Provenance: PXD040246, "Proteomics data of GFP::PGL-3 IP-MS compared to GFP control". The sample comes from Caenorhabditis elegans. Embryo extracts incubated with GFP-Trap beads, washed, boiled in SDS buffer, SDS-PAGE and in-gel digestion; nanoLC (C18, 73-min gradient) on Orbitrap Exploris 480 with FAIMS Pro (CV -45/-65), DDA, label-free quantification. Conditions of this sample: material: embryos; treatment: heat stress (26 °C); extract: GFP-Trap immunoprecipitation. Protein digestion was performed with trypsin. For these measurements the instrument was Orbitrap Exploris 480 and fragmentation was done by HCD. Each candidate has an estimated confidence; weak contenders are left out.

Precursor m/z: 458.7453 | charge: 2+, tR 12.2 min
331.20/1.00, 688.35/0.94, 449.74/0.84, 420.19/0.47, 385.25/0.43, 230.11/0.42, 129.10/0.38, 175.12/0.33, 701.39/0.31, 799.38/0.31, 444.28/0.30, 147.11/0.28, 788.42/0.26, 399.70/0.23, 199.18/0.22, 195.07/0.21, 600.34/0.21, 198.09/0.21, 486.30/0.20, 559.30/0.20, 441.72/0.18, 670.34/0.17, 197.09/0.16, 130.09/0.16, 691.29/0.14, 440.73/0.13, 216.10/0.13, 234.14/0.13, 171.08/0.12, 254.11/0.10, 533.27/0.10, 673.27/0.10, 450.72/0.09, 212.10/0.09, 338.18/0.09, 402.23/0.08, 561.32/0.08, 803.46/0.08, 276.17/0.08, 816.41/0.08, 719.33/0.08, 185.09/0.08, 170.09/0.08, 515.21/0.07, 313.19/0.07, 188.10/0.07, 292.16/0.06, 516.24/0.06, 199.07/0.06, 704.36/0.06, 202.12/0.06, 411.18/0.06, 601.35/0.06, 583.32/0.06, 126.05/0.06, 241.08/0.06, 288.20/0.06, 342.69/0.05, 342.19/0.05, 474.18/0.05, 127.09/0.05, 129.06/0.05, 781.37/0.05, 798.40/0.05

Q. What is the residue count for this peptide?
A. Number of residues: 8.

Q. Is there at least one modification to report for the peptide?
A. Negative.

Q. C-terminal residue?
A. Arginine (R)

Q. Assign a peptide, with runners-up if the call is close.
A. QSTNTPLR (confident, 99%)

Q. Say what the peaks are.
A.
449.74,precursor-H2O(2+)
385.25,y3
175.12,y1
701.39,y6
788.42,y7
600.34,y5
198.09,b2-H2O
486.30,y4
216.10,b2
515.21,b5-NH3
188.10,a2
292.16,y5-NH3(2+)
199.07,b2-NH3
583.32,y5-NH3
288.20,y2
342.69,y6-NH3(2+)
342.19,y6-H2O(2+)

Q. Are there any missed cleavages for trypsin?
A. No missed sites.

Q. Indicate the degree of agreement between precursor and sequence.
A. Taking 458.7460 as the calculated m/z, the error equals -1.5 ppm.

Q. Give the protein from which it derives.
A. TPR-like protein (CELE_Y41D4B.4, Q8WSN7), residues 15 to 22.

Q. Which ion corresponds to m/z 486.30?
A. m/z 486.30 is labelled y4, which refers to the last 4 residues (TPLR), charge 1+.